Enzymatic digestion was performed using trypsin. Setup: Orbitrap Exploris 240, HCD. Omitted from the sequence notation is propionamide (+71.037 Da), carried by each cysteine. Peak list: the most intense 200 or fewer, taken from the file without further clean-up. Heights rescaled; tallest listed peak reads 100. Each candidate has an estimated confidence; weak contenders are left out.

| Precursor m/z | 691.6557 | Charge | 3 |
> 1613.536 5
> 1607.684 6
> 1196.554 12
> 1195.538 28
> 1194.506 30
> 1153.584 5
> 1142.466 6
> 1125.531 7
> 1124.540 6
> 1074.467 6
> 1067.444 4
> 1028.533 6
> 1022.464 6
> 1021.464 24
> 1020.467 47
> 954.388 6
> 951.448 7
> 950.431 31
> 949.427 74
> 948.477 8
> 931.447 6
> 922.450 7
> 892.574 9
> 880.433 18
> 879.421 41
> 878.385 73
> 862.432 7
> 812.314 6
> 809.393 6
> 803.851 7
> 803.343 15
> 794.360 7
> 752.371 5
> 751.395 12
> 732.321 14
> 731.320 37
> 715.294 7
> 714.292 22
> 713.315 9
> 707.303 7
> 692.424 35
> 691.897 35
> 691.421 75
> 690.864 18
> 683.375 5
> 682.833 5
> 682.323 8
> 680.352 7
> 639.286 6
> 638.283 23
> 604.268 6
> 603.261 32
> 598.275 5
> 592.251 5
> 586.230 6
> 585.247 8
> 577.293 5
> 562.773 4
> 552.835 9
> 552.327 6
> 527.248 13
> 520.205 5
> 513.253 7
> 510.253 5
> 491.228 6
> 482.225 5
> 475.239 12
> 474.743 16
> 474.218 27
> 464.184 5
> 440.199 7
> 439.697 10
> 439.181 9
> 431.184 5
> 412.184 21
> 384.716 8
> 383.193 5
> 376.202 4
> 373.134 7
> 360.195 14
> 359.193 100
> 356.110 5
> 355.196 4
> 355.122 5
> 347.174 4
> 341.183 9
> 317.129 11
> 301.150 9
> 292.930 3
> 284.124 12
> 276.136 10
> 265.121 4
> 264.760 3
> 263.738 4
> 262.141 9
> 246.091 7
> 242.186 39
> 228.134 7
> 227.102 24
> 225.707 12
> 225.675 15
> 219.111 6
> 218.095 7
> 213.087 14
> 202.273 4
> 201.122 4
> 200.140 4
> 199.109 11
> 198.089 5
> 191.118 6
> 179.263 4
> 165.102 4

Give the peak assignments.
262.141 -> y2 +DK | 359.193 -> y3 +P | 474.218 -> y4 +D | 603.261 -> y5 +E | 731.320 -> y6 +Q | 878.385 -> y7 +F | 439.697 -> y7^2+ | 949.427 -> y8 +A | 1020.467 -> y9 +A | 1194.506 -> y10 +C | 803.343 -> y14^2+ | 242.186 -> b2 +LK | 680.352 -> b6 | 751.395 -> b7 +A | 376.202 -> b7^2+ | 527.248 -> b9^2+ +QC | 1124.540 -> b10 +A | 562.773 -> b10^2+ | 341.183 -> y3-H2O | 585.247 -> y5-H2O | 586.230 -> y5-NH3 | 713.315 -> y6-H2O | 714.292 -> y6-NH3 | 431.184 -> y7-NH3^2+ | 862.432 -> b8-NH3 | 191.118 -> int. AF-CO | 199.109 -> int. PE-CO | 213.087 -> int. PD | 218.095 -> int. CA-CO | 219.111 -> int. AF | 227.102 -> int. PE | 246.091 -> int. CA | 284.124 -> int. PDA | 317.129 -> int. CAA | 355.122 -> int. QED-H2O | 355.196 -> int. KPE | 373.134 -> int. QED | 412.184 -> int. PDAQ | 439.181 -> int. PEPD | 520.205 -> int. FQED | 360.195 -> y3 isotope | 440.199 -> y7^2+ isotope | 604.268 -> y5 isotope | 715.294 -> y6-NH3 isotope | 732.321 -> y6 isotope | 803.851 -> y14^2+ isotope | 950.431 -> y8 isotope | 1021.464 -> y9 isotope | 1022.464 -> y9 2nd isotope

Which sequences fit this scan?
1. LKPEPDAQCAAFQEDPDK - 99%

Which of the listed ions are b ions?
b2, b6, b7, b9 and b10.